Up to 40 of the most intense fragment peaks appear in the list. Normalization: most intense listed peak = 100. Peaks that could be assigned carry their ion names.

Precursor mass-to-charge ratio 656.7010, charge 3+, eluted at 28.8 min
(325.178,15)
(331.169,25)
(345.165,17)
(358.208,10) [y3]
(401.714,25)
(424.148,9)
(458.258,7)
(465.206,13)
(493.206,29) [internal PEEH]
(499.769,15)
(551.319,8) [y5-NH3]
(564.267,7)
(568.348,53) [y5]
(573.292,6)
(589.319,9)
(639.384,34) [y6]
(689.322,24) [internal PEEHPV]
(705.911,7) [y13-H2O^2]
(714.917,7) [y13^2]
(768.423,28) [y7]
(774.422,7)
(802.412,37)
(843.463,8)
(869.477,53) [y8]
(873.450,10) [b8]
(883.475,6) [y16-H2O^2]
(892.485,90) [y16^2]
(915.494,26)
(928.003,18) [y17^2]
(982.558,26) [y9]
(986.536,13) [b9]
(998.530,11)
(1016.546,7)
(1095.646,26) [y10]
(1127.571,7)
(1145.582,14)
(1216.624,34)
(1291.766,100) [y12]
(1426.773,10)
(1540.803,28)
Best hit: IAPEEHPVLLTEAPLNPK - 0.99
Modifications: none
Molecular formula: C90H146N22O27
Calculated mass: 1967.0728 Da
Mass error: +4.3 ppm
Cleavages seen: 11 of 17
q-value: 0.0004
Measured neutral mass: 1967.081 Da
Order not fixed by the main ion series: P3-E5, P7-V8, P14-L15, N16-K18

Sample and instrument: Source species: Arabidopsis thaliana. Sample conditions: material: rosette leaf, StrepTactin affinity eluate. The protease used was trypsin. MS instrument: Q Exactive.